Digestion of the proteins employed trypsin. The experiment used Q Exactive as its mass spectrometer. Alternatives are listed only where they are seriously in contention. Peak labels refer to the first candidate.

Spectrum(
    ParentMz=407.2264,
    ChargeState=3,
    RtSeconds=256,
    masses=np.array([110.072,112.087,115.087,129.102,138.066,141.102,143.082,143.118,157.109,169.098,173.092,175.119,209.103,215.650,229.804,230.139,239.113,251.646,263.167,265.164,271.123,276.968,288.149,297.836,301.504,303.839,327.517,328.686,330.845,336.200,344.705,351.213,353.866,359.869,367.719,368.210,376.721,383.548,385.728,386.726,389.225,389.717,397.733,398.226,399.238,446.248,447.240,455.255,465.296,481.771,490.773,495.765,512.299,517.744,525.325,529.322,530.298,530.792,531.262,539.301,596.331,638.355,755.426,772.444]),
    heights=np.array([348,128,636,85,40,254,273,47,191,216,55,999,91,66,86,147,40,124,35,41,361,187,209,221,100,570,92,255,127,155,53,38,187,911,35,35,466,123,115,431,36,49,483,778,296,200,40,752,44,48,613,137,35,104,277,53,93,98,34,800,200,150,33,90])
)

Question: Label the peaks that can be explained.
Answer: 110.072: immonium H, 112.087: immonium R-NH3, 115.087: a(2), 141.102: int(AP-CO), 143.082: b(2), 157.109: y(1)-H2O, 169.098: int(AP), 173.092: int(TA), 175.119: y(1), 209.103: int(AH), 239.113: int(HT), 265.164: y(4) 2+, 327.517: y(9) 3+, 336.200: y(6) 2+, 359.869: y(10) 3+, 383.548: y(11) 3+, 386.726: y(7) 2+, 446.248: y(8)-H2O 2+, 455.255: y(8) 2+, 481.771: y(9)-H2O 2+, 490.773: y(9) 2+, 512.299: y(4)-NH3, 529.322: y(4), 530.298: y(10)-H2O 2+, 530.792: y(10)-NH3 2+, 539.301: y(10) 2+, 772.444: y(7)

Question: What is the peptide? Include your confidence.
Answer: AAPAHTAAPTRR (99%)